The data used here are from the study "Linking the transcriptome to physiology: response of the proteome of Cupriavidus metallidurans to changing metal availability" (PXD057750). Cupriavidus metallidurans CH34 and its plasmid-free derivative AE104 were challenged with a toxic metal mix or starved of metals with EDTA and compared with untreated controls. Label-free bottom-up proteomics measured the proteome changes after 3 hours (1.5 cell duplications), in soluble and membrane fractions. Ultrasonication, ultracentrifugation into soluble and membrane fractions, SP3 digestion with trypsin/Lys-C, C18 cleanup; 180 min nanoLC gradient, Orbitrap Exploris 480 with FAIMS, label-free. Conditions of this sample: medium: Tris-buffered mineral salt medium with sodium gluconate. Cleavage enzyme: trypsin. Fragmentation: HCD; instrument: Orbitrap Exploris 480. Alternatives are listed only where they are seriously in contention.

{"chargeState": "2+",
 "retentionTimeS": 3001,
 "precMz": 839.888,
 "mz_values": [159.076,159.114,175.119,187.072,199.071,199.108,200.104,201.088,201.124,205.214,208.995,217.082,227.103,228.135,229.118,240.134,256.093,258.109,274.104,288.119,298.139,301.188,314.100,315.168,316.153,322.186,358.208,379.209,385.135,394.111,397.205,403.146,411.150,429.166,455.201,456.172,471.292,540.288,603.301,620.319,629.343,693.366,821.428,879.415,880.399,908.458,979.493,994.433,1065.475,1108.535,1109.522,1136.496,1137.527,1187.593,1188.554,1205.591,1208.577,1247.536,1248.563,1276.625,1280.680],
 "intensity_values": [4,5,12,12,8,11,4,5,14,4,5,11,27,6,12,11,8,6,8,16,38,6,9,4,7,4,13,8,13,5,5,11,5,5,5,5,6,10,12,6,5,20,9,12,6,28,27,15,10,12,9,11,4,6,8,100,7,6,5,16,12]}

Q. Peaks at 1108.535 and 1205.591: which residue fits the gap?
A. Observed difference: 97.056. Matching residue: proline (P). Residue mass: 97.053.

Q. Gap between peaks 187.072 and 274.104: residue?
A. The observed gap, 87.032, agrees with the residue mass of serine (S), 87.032.

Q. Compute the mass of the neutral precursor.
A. Subtract 1.00728 from the m/z and multiply the result by 2: 1677.761 Da.

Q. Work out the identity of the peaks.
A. a2 at 159.076; y1 at 175.119; b2 at 187.072; internal-SE-H2O at 199.071; internal-PE-CO at 199.108; internal-EA at 201.088; internal-SL at 201.124; internal-SE at 217.082; internal-PE at 227.103; b3-H2O at 256.093; b3 at 274.104; internal-SEA at 288.119; internal-EAP at 298.139; internal-GGSL at 315.168; y2 at 322.186; y3 at 379.209; b4-H2O at 385.135; b4 at 403.146; b5-H2O at 456.172; y12²⁺ at 603.301; y7 at 693.366; y8 at 821.428; y9 at 908.458; y10 at 979.493; y11 at 1108.535; y12-NH3 at 1188.554; y12 at 1205.591; y13 at 1276.625

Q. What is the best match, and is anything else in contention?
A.
#1 AN[Deamidated]SEAPEASQGGSLGFR (very strong, 98%)

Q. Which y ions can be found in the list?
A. y1, y2, y3, y7, y8, y9, y10, y11, y12 and y13.